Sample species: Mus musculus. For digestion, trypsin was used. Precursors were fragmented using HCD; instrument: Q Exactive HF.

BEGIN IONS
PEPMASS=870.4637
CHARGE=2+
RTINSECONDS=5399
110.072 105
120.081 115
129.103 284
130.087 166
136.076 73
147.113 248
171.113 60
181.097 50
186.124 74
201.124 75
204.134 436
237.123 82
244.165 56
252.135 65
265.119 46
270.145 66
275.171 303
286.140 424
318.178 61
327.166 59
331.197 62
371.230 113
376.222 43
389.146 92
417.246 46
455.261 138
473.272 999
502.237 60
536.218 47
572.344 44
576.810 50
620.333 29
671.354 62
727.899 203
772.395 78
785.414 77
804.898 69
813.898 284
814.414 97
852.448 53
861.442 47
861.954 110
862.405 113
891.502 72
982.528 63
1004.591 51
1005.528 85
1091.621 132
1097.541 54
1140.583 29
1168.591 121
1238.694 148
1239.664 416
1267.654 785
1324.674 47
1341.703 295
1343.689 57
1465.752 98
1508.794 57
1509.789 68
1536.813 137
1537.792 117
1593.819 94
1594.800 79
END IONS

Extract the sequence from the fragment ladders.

A neutral mass of 1738.913 Da follows from the precursor at m/z 870.4637 with charge 2+.

y series | from C-terminus | start H2O + H+ (19.018):
y1 147.113: +128.095 = K
y2 204.134: +57.021 = G
y3 275.171: +71.037 = A
y4 376.222: +101.051 = T
y5 473.272: +97.050 = P
y6 572.344: +99.072 = V
y8 891.502: +319.158 = maybe R + Y; order not shown
y9 1004.591: +113.089 = L/I
y10 1091.621: +87.030 = S
y11 1238.694: +147.073 = F
y12 1341.703: +103.009 = C
From the end of the y ladder to the whole peptide (MH+): 398.22 = residues not identified by this step

With a proton (1.007) as the starting point, the b ladder from the N-terminus reads:
b2 171.113: +170.106 = maybe A + V, or G + L/I; order not shown
b3 286.140: +115.027 = D
b5 502.237: +216.097 = maybe C + L/I; order not shown
b? 1005.528: +503.291 = residues not identified by this step
b? 1168.591: +163.063 = Y
b? 1267.654: +99.063 = V
b? 1465.752: +198.098 = maybe P + T; order not shown
b? 1593.819: +128.067 = maybe Q, or A + G; order not shown
Beyond the last b ion, up to the whole peptide (MH+, less water): 128.09 = K

Given the precursor mass, the b ion at 286.140 and the y ion at 1341.703 break bonds that are 113.08 apart: L/I
Given the precursor mass, the b ion at 1005.528 and the y ion at 891.502 break bonds that are 156.10 apart: R

Reading, N- to C-terminus: [gap 170.106]DLCFSLRYVPTAGK (unresolved stretches are given as masses). L stands for leucine or isoleucine, which have the same mass.

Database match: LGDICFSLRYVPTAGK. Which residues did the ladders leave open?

- LG: calculated 170.106, observed 170.106
Its calculated mass is 1738.908 Da, and the precursor gives 1738.913.

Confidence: 99%
Peak labels: y5+ = 473.272; b11+ = 1267.654; y2+ = 204.134; b3+ = 286.140; a11+ = 1239.664; y3+ = 275.171; y12+ = 1341.703; y1-H2O+ = 129.103; y1+ = 147.113; y13++ = 727.899; y1-NH3+ = 130.087; y11+ = 1238.694; y5-H2O+ = 455.261; b14+ = 1536.813; y10+ = 1091.621; b10+ = 1168.591; imm. F = 120.081; prec-NH3++ = 861.954; b13+ = 1465.752; b15+ = 1593.819; b9+ = 1005.528; y14++ = 785.414; internal-SL = 201.124; y2-H2O+ = 186.124; imm. Y = 136.076; y8+ = 891.502; a14+ iso1 = 1509.789; internal-PTA = 270.145; internal-PTA-H2O = 252.135; y12++ = 671.354; b5+ = 502.237; b2+ = 171.113; internal-PTAG = 327.166; a14+ = 1508.794; y9+ = 1004.591; y12-NH3+ = 1324.674; y6+ = 572.344; y4+ = 376.222; a10+ = 1140.583